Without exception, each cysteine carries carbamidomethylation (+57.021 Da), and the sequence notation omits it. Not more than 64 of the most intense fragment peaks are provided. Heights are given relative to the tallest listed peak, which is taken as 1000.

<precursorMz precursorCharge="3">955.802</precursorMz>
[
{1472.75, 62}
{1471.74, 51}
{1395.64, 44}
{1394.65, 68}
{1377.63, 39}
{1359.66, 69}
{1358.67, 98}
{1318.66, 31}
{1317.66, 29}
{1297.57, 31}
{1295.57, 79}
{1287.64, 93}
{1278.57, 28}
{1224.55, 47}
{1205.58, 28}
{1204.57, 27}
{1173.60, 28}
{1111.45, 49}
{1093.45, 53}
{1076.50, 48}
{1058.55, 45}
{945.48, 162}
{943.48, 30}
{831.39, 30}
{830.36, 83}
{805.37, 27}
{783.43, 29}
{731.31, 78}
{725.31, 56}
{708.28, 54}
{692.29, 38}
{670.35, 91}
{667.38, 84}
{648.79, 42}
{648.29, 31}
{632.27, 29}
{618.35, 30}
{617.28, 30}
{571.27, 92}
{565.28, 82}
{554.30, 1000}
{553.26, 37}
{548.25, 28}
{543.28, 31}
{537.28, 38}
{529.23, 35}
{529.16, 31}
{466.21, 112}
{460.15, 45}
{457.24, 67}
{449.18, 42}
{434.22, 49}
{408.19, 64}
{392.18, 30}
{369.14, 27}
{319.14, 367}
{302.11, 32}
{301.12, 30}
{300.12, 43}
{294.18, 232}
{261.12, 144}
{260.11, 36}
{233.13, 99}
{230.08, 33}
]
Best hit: NGFFVCPSDSLAVIADNIDYIPYFK
Probability: 99%
Next best: none
Share of listed intensity explained: 76%; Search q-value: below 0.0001; Order not fixed by the main ion series: N1-F3, P7-S10, D16-N17, D19-Y20, F24-K25
Ion assignments:
- internal DN, 230.08
- internal PY-CO, 233.13
- internal VC, 260.11
- internal PY, 261.12
- y(2), 294.18
- internal PSD, 300.12
- internal ADN, 301.12
- b(3)-NH3, 302.11
- b(3), 319.14
- internal IDY, 392.18
- internal PYF, 408.19
- b(4)-NH3, 449.18
- y(3), 457.24
- internal CPSD, 460.15
- b(4), 466.21
- y(4)-NH3, 537.28
- b(5)-NH3, 548.25
- y(4), 554.30
- b(5), 565.28
- internal PSDSLA, 571.27
- y(5), 667.38
- b(6)-NH3, 708.28
- b(6), 725.31
- y(7), 945.48
- y(8), 1058.55
- b(10)-H2O, 1093.45
- b(10), 1111.45
- b(11), 1224.55
- y(10), 1287.64
- b(12), 1295.57
- y(11), 1358.67
- b(13)-NH3, 1377.63
- b(13), 1394.65
- y(12), 1471.74
- y(12) 13C, 1472.75

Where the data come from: The proteins had been digested by trypsin. Acquired with HCD fragmentation.